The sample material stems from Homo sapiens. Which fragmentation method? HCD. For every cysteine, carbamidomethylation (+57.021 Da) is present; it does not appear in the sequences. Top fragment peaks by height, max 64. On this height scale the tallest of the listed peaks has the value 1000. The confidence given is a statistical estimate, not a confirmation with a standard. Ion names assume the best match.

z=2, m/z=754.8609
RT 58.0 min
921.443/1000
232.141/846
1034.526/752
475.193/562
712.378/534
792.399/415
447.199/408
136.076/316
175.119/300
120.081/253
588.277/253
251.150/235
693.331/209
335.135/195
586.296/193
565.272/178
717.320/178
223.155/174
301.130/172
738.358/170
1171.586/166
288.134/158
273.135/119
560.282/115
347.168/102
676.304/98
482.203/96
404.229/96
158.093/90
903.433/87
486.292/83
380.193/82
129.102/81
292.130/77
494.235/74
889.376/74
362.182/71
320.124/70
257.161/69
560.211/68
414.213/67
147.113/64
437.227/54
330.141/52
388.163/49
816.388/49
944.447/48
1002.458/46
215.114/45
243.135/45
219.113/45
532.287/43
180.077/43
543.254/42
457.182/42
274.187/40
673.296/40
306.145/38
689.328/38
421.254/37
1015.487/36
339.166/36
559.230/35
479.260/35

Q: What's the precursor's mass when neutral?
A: The neutral mass is 1507.707 Da, from (m/z − 1.00728) × 2.

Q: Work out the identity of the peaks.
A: 175.119 y1; 232.141 y2; 347.168 y3; 494.235 y4; 565.272 y5; 693.331 y6; 792.399 y7; 921.443 y8; 1034.526 y9; 1171.586 y10; 586.296 y10(2+); 475.193 b4; 588.277 b5; 717.320 b6; 816.388 b7; 944.447 b8; 1015.487 b9; 158.093 y1-NH3; 215.114 y2-NH3; 330.141 y3-NH3; 676.304 y6-NH3; 903.433 y8-H2O; 320.124 b3-H2O; 457.182 b4-H2O; 447.199 a4; 560.282 a5; 689.328 a6; 219.113 int(AF); 223.155 int(HL-CO); 243.135 int(LE); 251.150 int(HL); 273.135 int(YH-CO); 301.130 int(YH); 362.182 int(HLE-H2O); 380.193 int(HLE); 388.163 int(SYH); 414.213 int(YHL); 479.260 int(HLEV); 543.254 int(YHLE); 120.081 F immonium; 136.076 Y immonium

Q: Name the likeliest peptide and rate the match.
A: SSYHLEVQAFN[Deamidated]GR
Probability: 99%
Close rivals: none found

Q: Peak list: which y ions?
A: y1, y2, y3, y4, y5, y6, y7, y8, y9 and y10.

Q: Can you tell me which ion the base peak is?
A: For m/z 921.443, the assignment is y8: the last 8 residues (EVQAFNGR), charge 1+.

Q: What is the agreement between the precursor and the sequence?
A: Compared with the calculated m/z (754.8601), the error amounts to +1.1 ppm.

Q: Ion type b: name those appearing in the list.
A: b4, b5, b6, b7, b8 and b9.